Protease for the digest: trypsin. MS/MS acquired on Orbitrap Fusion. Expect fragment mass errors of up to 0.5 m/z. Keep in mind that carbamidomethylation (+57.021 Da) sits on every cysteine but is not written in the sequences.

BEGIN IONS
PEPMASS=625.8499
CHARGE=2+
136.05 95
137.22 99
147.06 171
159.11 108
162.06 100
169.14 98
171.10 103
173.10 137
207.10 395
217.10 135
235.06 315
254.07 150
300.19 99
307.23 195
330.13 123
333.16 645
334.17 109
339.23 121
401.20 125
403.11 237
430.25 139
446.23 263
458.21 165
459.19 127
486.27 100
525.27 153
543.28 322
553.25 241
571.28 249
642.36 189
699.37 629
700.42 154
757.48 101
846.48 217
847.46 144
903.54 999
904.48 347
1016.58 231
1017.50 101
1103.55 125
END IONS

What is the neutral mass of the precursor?
Multiplying (m/z − 1.00728) by 2 gives a neutral mass of 1249.685 Da.

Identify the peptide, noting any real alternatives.
FSIGFGPVIWK, 99%

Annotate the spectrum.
{"y(1)": 147.06, "imm. W": 159.11, "a(2)": 207.10, "b(2)-H2O": 217.10, "b(2)": 235.06, "b(3)-H2O": 330.13, "y(2)": 333.16, "y(3)": 446.23, "y(10)-H2O++": 543.28, "y(5)": 642.36, "y(6)": 699.37, "y(6) iso1": 700.42, "y(7)": 846.48, "y(7) iso1": 847.46, "y(8)": 903.54, "y(8) iso1": 904.48, "y(9)": 1016.58, "y(9) iso1": 1017.50, "y(10)": 1103.55}

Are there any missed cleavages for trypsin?
There are none.

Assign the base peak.
Ion y(8) is the peak at m/z 903.54: the last 8 residues (GFGPVIWK), charge 1+.

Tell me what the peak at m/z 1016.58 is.
The peak at m/z 1016.58 belongs to y(9), i.e. the last 9 residues (IGFGPVIWK), charge 1+.

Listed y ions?
y1, y2, y3, y5, y6, y7, y8, y9 and y10.